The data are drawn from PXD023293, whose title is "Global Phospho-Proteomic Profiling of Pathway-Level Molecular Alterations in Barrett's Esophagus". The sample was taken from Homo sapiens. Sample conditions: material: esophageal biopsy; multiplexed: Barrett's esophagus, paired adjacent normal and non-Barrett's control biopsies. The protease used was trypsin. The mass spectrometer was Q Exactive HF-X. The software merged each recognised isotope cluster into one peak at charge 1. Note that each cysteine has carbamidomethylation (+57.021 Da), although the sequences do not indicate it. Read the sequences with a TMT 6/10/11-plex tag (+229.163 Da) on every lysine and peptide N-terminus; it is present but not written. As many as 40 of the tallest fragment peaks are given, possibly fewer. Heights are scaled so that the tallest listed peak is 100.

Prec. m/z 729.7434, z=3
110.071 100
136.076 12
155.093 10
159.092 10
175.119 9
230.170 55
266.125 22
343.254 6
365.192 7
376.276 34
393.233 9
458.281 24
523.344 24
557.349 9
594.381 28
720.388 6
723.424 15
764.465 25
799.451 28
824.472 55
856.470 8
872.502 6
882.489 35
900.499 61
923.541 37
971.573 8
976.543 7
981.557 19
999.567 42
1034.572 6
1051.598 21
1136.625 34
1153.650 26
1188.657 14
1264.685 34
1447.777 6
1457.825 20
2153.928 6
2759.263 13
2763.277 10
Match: LDVGGGATVHQVTEAFK (confidence 99%)
Mods: only the fixed ones
Chemical formula: C92[13C]8H161N23[15N]2O29
Source protein: Succinate--CoA ligase [ADP-forming] subunit beta, mitochondrial (SUCLA2, Q9P2R7)
Organism: Homo sapiens
Neutral mass: 2186.208 Da
Cleavage: one end was not made by the enzyme
Order taken from the database: G4-A7
Ions assigned: 110.071 = imm(H), 230.170 = tag ion, 266.125 = internal HQ, 343.254 = b1, 365.192 = internal VHQ, 376.276 = y1, 458.281 = b2, 523.344 = y2, 557.349 = b3, 594.381 = y3, 723.424 = y4, 799.451 = b7, 824.472 = y5, 856.470 = y15-18(2+), 872.502 = a8, 882.489 = b8-18, 900.499 = b8, 923.541 = y6, 971.573 = a9, 981.557 = b9-18, 999.567 = b9, 1034.572 = y7-17, 1051.598 = y7, 1136.625 = b10, 1188.657 = y8, 1264.685 = b11, 1447.777 = b13-17